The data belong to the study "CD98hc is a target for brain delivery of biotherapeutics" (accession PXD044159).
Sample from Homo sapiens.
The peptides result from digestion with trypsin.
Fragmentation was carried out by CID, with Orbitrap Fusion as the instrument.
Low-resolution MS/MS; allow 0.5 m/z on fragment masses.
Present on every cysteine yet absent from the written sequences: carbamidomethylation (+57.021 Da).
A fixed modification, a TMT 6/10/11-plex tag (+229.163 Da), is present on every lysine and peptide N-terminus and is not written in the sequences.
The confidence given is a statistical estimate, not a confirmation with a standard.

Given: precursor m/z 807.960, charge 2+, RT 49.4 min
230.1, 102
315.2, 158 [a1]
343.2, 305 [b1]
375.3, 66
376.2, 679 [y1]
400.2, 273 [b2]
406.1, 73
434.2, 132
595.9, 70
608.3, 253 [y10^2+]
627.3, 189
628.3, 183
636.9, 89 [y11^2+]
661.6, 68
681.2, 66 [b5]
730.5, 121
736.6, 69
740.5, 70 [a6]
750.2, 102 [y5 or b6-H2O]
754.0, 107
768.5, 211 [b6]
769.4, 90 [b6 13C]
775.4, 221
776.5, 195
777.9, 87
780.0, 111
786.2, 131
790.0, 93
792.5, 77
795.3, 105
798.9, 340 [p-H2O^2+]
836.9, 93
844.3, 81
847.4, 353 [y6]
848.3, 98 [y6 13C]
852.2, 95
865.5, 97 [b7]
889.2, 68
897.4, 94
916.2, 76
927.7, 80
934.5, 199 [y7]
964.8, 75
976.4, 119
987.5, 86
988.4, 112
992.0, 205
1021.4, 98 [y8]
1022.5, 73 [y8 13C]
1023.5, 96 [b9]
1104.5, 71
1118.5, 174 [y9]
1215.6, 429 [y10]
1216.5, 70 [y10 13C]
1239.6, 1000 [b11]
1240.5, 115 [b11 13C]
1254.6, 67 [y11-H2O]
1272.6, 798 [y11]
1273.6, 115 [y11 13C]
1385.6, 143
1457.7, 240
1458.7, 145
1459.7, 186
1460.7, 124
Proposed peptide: IGPPSSPSATDK
Probability: 99%
Alternative assignments: nothing close
Mods: only the fixed ones
Formula: C65[13C]8H121N15[15N]2O23
Matched intensity: 60%
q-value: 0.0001
Organism: Homo sapiens